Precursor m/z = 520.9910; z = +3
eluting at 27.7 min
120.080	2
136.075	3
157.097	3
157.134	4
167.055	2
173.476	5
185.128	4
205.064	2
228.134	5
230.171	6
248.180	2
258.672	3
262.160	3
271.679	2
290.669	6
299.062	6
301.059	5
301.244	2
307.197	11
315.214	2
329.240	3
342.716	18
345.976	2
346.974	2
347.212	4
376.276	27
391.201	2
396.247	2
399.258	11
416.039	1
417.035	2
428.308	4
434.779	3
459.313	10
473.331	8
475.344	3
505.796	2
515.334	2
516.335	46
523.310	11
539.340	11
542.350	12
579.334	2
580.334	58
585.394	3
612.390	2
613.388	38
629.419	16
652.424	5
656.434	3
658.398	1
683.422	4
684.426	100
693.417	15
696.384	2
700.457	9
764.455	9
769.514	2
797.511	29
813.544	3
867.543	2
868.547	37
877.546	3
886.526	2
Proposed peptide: [TMT6plex]-VVNAALALGM[Oxidation]K[TMT6plex] [near certain]
Modified residues: a TMT 6/10/11-plex tag on the N-terminus, oxidation on M10 and a TMT 6/10/11-plex tag on K11 | Molecular formula: C64[13C]8H127N15[15N]2O18S | Calculated monoisotopic mass: 1559.9475 Da | Mass error: +2.4 ppm | Intensity explained: 78% | Bond coverage: 10 of 10 | Order not fixed by the main ion series: none
Matched peaks:
376.28 y1
523.31 y2
262.16 y2^2
580.33 y3
290.67 y3^2
693.42 y4
347.21 y4^2
764.46 y5
877.55 y6
329.24 b1
428.31 b2
542.35 b3
613.39 b4
684.43 b5
797.51 b6
868.55 b7
459.31 y2-CH4SO
516.34 y3-CH4SO
258.67 y3-CH4SO^2
629.42 y4-CH4SO
315.21 y4-CH4SO^2
700.46 y5-CH4SO
813.54 y6-CH4SO
301.24 a1
585.39 a4
656.43 a5
769.51 a6
157.13 AL-CO internal
185.13 AL internal
205.06 GM[Oxidation] internal
230.17 whole tag

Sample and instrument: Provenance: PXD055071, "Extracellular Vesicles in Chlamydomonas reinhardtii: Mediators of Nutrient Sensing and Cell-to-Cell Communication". This sample is of Chlamydomonas reinhardtii origin. Experimental condition: material: extracellular vesicles from culture medium. Digestion enzyme: trypsin. Acquisition: HCD on Orbitrap Fusion.